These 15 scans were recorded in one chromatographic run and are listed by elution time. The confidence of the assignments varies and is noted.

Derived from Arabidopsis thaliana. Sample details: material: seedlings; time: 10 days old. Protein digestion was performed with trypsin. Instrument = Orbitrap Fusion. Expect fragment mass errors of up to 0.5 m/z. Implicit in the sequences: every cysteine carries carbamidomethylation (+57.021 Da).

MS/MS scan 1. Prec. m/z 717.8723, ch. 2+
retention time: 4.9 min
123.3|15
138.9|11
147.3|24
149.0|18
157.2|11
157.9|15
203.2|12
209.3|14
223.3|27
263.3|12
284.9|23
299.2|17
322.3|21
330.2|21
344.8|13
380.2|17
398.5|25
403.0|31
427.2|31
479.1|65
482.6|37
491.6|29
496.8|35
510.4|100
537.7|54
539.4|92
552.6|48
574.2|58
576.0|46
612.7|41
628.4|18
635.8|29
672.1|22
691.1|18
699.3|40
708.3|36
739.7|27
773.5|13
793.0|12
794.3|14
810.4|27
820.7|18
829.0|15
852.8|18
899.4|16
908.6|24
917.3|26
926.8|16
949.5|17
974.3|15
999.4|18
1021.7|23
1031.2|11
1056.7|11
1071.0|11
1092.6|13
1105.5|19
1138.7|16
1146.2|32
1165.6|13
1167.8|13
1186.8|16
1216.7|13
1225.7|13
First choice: no peptide assigned

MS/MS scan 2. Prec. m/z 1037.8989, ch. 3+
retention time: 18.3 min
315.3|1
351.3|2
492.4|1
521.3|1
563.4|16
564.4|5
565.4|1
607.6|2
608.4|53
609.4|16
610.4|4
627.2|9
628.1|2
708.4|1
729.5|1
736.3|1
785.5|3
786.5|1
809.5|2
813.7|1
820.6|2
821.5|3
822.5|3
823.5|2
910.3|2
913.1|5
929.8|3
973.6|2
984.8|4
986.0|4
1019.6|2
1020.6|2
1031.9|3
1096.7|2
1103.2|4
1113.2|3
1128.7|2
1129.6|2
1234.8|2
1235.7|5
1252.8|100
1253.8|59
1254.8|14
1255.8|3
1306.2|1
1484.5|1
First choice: unknown

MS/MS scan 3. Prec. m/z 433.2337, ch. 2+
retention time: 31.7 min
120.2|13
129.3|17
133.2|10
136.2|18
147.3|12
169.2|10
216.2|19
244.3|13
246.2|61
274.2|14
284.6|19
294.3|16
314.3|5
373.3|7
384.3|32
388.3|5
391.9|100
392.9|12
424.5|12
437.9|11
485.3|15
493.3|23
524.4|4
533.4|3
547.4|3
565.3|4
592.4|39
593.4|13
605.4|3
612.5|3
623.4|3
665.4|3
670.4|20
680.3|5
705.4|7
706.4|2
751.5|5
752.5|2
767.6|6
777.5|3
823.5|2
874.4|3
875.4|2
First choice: CLVAQFK
Reliability: likely, 75%
Peaks accounted for: [(147.3, "y1+"), (294.3, "y2+"), (493.3, "y4+"), (592.4, "y5+"), (705.4, "y6+"), (274.2, "b2+"), (373.3, "b3+"), (133.2, "a1+"), (246.2, "a2+"), (424.5, "p-H2O++"), (120.2, "immonium F"), (593.4, "y5+ M+1"), (706.4, "y6+ M+1")]

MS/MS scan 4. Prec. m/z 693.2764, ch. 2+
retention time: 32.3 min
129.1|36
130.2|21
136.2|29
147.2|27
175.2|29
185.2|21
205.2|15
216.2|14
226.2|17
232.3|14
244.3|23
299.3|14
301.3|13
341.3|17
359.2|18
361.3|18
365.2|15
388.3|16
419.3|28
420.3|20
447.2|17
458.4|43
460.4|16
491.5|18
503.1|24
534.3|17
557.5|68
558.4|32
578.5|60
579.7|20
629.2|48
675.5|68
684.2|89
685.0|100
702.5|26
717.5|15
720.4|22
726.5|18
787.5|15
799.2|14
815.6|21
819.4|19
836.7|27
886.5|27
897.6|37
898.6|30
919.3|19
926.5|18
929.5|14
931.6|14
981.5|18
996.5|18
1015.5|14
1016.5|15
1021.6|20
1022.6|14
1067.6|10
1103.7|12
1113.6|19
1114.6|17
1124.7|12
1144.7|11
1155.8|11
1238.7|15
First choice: M[Oxidation]GCSDVDFPEGR
Reliability: very likely, 95%
Peaks accounted for: [(175.2, "y1+"), (232.3, "y2+"), (361.3, "y3+"), (458.4, "y4+"), (720.4, "y6+"), (819.4, "y7+"), (1021.6, "y9+"), (1238.7, "y11+"), (205.2, "b2+"), (365.2, "b3+"), (702.5, "y6-H2O+"), (684.2, "p-H2O++"), (1022.6, "y9+ M+1")]

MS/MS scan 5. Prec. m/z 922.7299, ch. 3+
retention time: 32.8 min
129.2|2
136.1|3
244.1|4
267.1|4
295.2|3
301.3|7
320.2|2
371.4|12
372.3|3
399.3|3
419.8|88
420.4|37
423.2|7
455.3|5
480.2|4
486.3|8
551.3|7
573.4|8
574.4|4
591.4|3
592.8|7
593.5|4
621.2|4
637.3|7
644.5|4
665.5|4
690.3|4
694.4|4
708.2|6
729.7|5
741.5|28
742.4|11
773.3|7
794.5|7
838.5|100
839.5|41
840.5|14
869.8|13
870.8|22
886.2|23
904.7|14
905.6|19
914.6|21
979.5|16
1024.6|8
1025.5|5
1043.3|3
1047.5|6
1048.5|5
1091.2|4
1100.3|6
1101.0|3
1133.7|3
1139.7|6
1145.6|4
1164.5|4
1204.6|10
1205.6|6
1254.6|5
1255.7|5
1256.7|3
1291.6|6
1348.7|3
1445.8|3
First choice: no peptide assigned

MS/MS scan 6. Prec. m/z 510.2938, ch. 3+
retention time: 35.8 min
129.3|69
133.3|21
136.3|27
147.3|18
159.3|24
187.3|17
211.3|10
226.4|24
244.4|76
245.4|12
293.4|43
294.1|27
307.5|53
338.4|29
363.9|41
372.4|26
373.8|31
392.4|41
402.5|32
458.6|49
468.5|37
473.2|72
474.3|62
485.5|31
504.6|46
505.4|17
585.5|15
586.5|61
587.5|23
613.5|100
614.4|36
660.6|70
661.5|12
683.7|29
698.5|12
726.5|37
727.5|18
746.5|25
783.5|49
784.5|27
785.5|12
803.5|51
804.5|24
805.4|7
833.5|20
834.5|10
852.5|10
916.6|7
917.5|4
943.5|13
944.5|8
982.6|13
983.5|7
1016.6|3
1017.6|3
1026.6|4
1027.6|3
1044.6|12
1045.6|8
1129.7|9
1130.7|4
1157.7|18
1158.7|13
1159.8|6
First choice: NEKTNQSIIQLIK
Reliability: toss-up, 55%
Peaks accounted for: [(147.3, "y1+"), (1157.7, "y10+"), (244.4, "b2+"), (372.4, "b3+"), (473.2, "b4+"), (458.6, "b8++"), (129.3, "y1-H2O+"), (504.6, "p-H2O+++"), (1158.7, "y10+ M+1")]

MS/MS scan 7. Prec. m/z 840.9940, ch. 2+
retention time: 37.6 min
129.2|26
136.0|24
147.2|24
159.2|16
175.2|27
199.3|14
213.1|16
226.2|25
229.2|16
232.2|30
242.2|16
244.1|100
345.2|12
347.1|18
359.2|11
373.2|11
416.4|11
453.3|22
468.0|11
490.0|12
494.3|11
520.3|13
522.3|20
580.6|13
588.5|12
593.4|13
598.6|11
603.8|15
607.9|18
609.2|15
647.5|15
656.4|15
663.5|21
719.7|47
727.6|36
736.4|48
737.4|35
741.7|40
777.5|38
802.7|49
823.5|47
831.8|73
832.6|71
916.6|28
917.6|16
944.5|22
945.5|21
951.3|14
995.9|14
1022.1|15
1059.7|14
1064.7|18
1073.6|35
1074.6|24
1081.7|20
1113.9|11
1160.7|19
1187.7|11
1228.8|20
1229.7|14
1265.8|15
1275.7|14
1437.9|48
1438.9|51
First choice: KDNLHKQSLMLLLK
Reliability: likely, 70%
Peaks accounted for: [(147.2, "y1+"), (373.2, "y3+"), (1073.6, "y9+"), (1437.9, "y12+"), (719.7, "y12++"), (244.1, "b2+"), (736.4, "b6+"), (1064.7, "b9+"), (129.2, "y1-H2O+"), (242.2, "y2-H2O+"), (226.2, "b2-H2O+"), (453.3, "b4-H2O+"), (831.8, "p-H2O++"), (1074.6, "y9+ M+1"), (1438.9, "y12+ M+1")]

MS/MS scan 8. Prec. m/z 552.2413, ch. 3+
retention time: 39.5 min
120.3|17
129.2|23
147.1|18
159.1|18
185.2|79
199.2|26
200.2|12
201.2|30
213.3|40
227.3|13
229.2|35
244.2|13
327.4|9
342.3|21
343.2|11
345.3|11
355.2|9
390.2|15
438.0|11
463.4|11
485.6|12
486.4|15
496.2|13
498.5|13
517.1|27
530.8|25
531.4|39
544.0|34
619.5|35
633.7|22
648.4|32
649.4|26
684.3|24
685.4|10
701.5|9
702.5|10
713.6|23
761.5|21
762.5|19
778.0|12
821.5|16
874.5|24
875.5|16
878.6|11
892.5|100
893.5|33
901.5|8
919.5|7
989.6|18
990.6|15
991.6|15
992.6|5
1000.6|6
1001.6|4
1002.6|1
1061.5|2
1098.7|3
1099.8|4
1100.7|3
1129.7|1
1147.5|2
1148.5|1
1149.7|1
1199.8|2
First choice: unknown

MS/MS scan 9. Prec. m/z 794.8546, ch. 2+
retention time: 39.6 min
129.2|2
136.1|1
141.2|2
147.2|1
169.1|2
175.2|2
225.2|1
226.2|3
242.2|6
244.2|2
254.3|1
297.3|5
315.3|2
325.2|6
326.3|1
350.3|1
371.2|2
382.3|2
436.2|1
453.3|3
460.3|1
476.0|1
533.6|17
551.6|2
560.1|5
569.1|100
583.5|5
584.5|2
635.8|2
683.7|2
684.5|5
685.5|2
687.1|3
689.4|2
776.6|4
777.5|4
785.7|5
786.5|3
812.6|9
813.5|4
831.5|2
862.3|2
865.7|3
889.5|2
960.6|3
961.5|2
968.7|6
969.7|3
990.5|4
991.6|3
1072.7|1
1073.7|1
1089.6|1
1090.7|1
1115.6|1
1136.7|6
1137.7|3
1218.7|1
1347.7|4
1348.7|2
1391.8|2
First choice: none found

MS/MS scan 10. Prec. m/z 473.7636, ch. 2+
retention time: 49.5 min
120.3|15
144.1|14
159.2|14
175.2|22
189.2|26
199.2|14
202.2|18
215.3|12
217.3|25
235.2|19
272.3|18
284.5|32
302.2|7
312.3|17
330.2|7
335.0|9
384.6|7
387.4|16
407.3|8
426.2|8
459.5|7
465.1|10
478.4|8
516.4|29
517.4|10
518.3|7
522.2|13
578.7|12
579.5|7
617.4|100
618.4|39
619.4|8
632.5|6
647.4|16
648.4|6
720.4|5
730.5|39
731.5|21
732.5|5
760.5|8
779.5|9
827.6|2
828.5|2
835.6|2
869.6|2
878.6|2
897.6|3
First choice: DTITEVLR
Reliability: very likely, 85%
Peaks accounted for: [(175.2, "y1+"), (387.4, "y3+"), (516.4, "y4+"), (617.4, "y5+"), (730.5, "y6+"), (217.3, "b2+"), (330.2, "b3+"), (199.2, "b2-H2O+"), (312.3, "b3-H2O+"), (189.2, "a2+"), (302.2, "a3+"), (465.1, "p-H2O++"), (517.4, "y4+ M+1"), (618.4, "y5+ M+1"), (731.5, "y6+ M+1")]

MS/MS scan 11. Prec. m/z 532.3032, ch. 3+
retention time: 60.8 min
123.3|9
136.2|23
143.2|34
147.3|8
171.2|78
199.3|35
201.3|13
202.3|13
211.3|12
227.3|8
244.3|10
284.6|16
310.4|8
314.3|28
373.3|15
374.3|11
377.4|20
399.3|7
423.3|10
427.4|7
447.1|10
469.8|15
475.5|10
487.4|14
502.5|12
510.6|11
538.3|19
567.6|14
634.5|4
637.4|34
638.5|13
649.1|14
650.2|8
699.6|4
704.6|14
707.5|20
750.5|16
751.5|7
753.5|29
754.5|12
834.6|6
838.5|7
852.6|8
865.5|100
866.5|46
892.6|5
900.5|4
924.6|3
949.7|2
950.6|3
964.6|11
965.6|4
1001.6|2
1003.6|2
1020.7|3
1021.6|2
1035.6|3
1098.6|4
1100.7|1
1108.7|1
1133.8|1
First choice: GLQYLQGVHLLPEK
Reliability: toss-up, 60%
Peaks accounted for: [(147.3, "y1+"), (373.3, "y3+"), (892.6, "y8+"), (447.1, "y8++"), (1020.7, "y9+"), (1133.8, "y10+"), (567.6, "y10++"), (649.1, "y11++"), (171.2, "b2+"), (143.2, "a2+"), (136.2, "immonium Y"), (1021.6, "y9+ M+1")]

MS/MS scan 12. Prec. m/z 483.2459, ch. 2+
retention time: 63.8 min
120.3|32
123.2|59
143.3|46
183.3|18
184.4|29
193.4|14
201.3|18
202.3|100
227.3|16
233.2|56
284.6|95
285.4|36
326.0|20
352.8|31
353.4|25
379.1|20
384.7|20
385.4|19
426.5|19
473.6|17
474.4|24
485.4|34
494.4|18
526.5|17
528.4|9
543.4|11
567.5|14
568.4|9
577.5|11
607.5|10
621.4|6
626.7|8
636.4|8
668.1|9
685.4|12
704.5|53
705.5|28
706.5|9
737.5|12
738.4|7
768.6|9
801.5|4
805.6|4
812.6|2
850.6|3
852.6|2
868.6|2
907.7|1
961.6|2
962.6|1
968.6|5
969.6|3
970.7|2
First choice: unassigned

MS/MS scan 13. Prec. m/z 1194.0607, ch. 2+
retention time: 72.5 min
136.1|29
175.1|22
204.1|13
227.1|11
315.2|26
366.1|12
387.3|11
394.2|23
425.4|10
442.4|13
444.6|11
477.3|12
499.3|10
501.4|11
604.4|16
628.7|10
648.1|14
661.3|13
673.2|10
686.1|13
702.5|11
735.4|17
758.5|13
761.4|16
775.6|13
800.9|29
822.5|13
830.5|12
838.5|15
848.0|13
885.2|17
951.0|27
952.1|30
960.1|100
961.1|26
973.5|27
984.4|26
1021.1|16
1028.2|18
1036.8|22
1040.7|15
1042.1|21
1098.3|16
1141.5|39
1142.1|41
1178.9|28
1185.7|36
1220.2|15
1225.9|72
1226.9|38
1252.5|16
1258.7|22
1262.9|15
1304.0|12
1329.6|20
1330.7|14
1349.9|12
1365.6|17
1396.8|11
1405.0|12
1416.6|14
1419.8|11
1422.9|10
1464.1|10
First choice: unknown

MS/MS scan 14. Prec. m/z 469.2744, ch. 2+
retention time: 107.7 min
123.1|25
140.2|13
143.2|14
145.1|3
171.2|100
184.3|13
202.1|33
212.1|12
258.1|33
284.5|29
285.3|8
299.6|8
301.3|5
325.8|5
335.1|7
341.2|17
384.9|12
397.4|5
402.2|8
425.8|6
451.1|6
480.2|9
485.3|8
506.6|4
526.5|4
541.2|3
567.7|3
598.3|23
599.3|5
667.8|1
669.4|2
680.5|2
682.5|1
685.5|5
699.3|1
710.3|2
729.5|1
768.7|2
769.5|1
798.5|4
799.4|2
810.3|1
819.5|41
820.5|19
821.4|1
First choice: no peptide assigned

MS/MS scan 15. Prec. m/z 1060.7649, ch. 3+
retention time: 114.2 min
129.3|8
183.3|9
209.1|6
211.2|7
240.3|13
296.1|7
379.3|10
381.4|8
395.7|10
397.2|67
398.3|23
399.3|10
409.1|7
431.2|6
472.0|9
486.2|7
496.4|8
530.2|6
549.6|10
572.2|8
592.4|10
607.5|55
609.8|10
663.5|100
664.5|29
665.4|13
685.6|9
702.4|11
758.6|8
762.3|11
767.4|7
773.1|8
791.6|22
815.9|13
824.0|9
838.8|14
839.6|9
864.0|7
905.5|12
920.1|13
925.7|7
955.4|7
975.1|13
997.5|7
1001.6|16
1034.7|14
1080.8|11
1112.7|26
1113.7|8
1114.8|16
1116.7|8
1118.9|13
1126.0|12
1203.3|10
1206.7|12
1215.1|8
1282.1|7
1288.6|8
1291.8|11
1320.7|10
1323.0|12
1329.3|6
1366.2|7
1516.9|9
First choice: no reliable match